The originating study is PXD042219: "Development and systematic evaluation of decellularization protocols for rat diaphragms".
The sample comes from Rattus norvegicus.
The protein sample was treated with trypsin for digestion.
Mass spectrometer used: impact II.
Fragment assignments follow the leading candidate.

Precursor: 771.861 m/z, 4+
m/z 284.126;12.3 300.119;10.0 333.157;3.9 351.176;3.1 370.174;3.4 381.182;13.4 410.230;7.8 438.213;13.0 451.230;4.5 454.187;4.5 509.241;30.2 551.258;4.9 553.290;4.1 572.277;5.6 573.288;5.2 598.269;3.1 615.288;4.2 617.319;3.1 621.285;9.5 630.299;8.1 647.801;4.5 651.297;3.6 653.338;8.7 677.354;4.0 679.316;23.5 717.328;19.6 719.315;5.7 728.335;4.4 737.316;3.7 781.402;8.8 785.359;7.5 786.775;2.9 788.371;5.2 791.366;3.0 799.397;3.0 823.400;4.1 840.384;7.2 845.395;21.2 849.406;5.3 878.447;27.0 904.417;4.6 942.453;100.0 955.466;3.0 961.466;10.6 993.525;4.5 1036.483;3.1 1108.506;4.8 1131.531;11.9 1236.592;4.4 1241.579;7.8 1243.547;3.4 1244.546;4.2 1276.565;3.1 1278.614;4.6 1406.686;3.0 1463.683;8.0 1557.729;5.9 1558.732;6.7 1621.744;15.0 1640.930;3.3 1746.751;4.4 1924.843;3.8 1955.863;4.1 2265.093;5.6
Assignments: 573.288 = y5, 630.299 = y6, 717.328 = y7, 788.371 = y8, 845.395 = y9, 942.453 = y10, 1241.579 = y13, 621.285 = y13(2+), 1621.744 = y17, 849.406 = b10, 1131.531 = b13, 1278.614 = b14, 1406.686 = b15, 1463.683 = b16, 653.338 = y7-CH4SO, 781.402 = y9-CH4SO, 878.447 = y10-CH4SO, 1557.729 = y17-CH4SO, 284.126 = internal-PGE, 300.119 = internal-GEP(ox), 333.157 = internal-QGF, 370.174 = internal-PGASG, 615.288 = internal-PQGFQG, 1558.732 = y17-CH4SO+i
Sequence: GLP(ox)GPP(ox)GAP(ox)GPQGFQGPPGEP(ox)GEPGASGPM(ox)GPR
Confidence in the match: very low